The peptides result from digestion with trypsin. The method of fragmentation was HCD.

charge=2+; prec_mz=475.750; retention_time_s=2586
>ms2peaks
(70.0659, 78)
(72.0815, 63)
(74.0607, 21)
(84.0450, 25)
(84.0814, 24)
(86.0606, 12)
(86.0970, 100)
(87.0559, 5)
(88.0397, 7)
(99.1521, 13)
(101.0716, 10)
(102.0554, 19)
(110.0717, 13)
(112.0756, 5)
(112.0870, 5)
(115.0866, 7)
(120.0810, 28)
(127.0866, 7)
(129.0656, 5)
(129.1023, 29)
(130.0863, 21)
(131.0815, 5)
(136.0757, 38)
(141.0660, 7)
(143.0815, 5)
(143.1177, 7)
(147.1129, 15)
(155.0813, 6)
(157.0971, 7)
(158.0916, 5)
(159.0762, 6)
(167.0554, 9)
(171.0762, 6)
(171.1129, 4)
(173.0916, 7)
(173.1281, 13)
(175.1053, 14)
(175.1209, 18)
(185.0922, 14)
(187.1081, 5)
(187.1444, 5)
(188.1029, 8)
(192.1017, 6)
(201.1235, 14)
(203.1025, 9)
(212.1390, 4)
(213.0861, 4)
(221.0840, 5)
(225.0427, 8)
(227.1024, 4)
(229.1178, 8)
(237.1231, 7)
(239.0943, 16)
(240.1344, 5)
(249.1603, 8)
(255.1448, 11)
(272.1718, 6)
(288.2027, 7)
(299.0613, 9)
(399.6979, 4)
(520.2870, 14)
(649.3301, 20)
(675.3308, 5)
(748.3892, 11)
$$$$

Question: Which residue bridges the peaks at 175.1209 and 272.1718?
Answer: The two peaks differ by 97.0509; this matches proline (P), residue mass 97.0528.

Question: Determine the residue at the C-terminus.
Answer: Residue: arginine (R).

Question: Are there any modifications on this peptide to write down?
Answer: Negative.

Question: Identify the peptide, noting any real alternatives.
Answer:
1) TTVEFTPR: firm

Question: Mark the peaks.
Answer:
- y1, 175.1209
- y2, 272.1718
- y4, 520.2870
- y5, 649.3301
- b2, 203.1025
- y1-NH3, 158.0916
- y2-NH3, 255.1448
- b2-H2O, 185.0922
- a1, 74.0607
- a2, 175.1053
- immonium P, 70.0659
- immonium V, 72.0815
- immonium E-H2O, 84.0450
- immonium E, 102.0554
- immonium R-NH3, 112.0870
- immonium F, 120.0810

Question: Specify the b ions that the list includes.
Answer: b2.

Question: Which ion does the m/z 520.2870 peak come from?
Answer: At m/z 520.2870: y4, corresponding to the last 4 residues (FTPR), charge 1+.

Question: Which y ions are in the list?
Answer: y1, y2, y4 and y5.